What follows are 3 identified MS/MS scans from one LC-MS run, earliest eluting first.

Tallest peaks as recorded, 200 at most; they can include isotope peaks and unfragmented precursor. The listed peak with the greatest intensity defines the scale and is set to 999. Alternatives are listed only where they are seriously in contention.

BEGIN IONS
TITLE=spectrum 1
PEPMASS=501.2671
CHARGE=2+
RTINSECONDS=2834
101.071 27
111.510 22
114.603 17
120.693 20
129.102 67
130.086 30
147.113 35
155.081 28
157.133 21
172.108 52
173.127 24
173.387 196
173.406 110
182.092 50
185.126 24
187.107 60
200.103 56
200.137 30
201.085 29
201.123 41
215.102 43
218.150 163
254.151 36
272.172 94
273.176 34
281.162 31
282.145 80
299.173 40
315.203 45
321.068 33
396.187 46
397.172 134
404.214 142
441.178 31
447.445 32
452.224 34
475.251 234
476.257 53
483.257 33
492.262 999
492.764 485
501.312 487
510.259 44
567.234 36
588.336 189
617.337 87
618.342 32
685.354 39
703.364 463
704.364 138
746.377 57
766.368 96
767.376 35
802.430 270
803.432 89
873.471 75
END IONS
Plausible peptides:
  QAVDLAGEAK | confident
Formula: C42H72N12O16
Bond coverage: 8 of 9
Protein match: Aspartate-proton symporter (yveA1, A0A0D8FWH4)
Order not shown by the fragments: G7-E8
Fragment matches: 492.262 [precursor-H2O++] | 492.764 [precursor-H2O++ iso1] | 703.364 [y7] | 802.430 [y8] | 475.251 [y5] | 588.336 [y6] | 218.150 [y2] | 404.214 [y4] | 704.364 [y7 iso1] | 397.172 [b4-NH3] | 766.368 [b8-H2O] | 803.432 [y8 iso1] | 282.145 [b3-NH3] | 873.471 [y9] | 129.102 [y1-H2O] | 187.107 [internal VD-CO] | 200.103 [b2] | 476.257 [y5 iso1] | 172.108 [a2] | 182.092 [b2-H2O] | 396.187 [b4-H2O] | 510.259 [b5-NH3] | 215.102 [internal VD] | 201.123 [y2-NH3] | 299.173 [b3] | 685.354 [y7-H2O] | 147.113 [y1] | 767.376 [b8-H2O iso1] | 281.162 [b3-H2O] | 130.086 [y1-NH3] | 201.085 [internal EA] | 101.071 [a1] | 185.126 [internal LA] | 157.133 [internal LA-CO]

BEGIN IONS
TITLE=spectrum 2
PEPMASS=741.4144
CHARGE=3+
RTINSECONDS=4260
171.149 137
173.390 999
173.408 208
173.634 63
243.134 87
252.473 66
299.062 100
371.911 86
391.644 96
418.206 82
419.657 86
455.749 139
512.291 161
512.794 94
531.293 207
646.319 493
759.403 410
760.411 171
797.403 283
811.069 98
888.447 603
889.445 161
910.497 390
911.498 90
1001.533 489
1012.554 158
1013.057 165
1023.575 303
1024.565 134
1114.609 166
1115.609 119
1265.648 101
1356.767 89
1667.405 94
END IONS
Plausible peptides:
  VVPIGELASEILLEIDLENR | fairly confident
Formula: C99H168N24O33
Bond coverage: 8 of 19
Protein match: Uncharacterized protein (FEAC_28840, A0A0D8FQH0)
Order not shown by the fragments: P3-I11, E18-R20
Fragment matches: 888.447 [y7] | 646.319 [y5] | 1001.533 [y8] | 759.403 [y6] | 531.293 [y4] | 760.411 [y6 iso1] | 1114.609 [y9] | 1013.057 [y18++ iso1] | 889.445 [y7 iso1] | 1012.554 [y18++] | 171.149 [a2] | 1115.609 [y9 iso1] | 243.134 [internal EL] | 418.206 [y3]

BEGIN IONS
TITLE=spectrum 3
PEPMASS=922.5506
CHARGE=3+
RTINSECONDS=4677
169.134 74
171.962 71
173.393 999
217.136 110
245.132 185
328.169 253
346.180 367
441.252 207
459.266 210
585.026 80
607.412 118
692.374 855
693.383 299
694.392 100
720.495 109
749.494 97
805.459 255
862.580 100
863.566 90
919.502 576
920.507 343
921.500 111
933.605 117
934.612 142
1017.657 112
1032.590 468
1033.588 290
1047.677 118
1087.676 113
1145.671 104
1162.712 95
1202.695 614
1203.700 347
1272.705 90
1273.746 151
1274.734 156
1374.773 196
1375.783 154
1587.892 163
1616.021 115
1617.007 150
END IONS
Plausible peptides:
  IMTIPLIVLAIAAATAGLLNLPYSGLR | fairly confident
Formula: C129H221N31O33S
Bond coverage: 11 of 26
Protein match: NADH-quinone oxidoreductase subunit L (nuoL, A0A0D8FYQ5)
Order not shown by the fragments: I1-M2, P5-I11, T15-A16, P22-R27
Fragment matches: 692.374 [y6] | 1202.695 [y11] | 919.502 [y8] | 1032.590 [y9] | 346.180 [b3] | 1203.700 [y11 iso1] | 920.507 [y8 iso1] | 693.383 [y6 iso1] | 1033.588 [y9 iso1] | 805.459 [y7] | 328.169 [b3-H2O] | 459.266 [b4] | 441.252 [b4-H2O] | 1374.773 [y13] | 245.132 [b2] | 1587.892 [y16] | 1375.783 [y13 iso1] | 1047.677 [b10-H2O] | 217.136 [a2] | 1145.671 [y10] | 694.392 [y6 iso2]

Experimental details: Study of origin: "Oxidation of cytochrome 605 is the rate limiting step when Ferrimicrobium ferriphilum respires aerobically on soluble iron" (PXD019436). The sample was prepared from Ferrimicrobium acidiphilum DSM 19497. Proteins were proteolysed with trypsin. Instrument: Orbitrap Fusion, HCD.